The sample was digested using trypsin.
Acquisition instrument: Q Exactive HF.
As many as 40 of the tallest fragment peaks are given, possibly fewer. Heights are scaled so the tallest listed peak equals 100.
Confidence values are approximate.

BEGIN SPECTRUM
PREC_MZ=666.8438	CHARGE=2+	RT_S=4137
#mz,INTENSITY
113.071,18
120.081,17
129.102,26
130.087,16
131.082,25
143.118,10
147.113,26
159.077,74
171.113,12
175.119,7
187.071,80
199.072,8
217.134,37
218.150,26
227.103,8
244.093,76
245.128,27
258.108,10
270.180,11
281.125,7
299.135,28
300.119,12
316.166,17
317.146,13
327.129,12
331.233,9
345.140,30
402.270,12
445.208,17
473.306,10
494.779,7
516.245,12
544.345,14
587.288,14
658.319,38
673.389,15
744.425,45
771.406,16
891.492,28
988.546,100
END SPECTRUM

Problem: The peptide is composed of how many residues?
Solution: Number of residues: 14.

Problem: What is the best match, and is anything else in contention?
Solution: DAGTPFAEAAAIAK (confident, 99%)

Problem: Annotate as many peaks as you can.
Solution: 147.113 -> y(1)+, 218.150 -> y(2)+, 331.233 -> y(3)+, 402.270 -> y(4)+, 473.306 -> y(5)+, 544.345 -> y(6)+, 673.389 -> y(7)+, 744.425 -> y(8)+, 891.492 -> y(9)+, 988.546 -> y(10)+, 494.779 -> y(10)++, 187.071 -> b(2)+, 244.093 -> b(3)+, 345.140 -> b(4)+, 129.102 -> y(1)-H2O+, 130.087 -> y(1)-NH3+, 327.129 -> b(4)-H2O+, 159.077 -> a(2)+, 317.146 -> a(4)+, 217.134 -> internal PF-CO, 245.128 -> internal PF, 316.166 -> internal PFA, 445.208 -> internal PFAE, 516.245 -> internal PFAEA, 120.081 -> immonium F